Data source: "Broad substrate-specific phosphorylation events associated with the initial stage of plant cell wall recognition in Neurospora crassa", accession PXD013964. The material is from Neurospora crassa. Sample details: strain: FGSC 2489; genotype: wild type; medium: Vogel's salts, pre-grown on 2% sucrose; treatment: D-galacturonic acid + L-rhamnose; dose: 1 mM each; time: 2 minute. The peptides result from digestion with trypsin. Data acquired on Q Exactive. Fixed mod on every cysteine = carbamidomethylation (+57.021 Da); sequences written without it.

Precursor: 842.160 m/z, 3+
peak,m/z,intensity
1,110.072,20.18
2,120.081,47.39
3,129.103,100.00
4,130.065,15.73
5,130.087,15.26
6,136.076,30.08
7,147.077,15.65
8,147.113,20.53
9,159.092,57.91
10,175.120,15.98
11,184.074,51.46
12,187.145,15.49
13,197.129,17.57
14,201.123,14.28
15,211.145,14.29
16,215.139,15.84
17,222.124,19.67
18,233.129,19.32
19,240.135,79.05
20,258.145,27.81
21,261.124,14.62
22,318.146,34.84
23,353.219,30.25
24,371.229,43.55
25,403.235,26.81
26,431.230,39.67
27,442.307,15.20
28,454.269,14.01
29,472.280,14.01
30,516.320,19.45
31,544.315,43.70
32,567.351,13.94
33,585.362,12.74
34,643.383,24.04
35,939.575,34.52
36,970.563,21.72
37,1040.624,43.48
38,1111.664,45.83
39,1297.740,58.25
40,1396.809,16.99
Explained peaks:
mz,ion
147.113,y1 +K
442.307,y4 +PVV
939.575,y9
1040.624,y10 +T
1111.664,y11 +A
1297.740,y12 +W
1396.809,y13 +V
970.563,y18²⁺
258.145,b2 +EK
371.229,b3 +I
472.280,b4 +T
585.362,b5 +L
129.103,y1-H2O
130.087,y1-NH3
240.135,b2-H2O
353.219,b3-H2O
454.269,b4-H2O
567.351,b5-H2O
187.145,int(IT-CO)
197.129,int(PV)
211.145,int(LP)
215.139,int(IT)
233.129,int(PY-CO)
261.124,int(PY)
318.146,int(PYG)
431.230,int(LPYG)
544.315,int(PYGLL)
643.383,int(PYGLLV)
136.076,imm(Y)
159.092,imm(W)
Peptide call: EKITLPYGLLVWATGNAVRPVVK
Assignment confidence: 0.99
Calculated mass: 2523.4577 Da; Protein's organism: Neurospora crassa; Measured neutral mass: 2523.458 Da; Order not shown by the fragments: E1-K2, P6-L10, G15-R19, P20-V22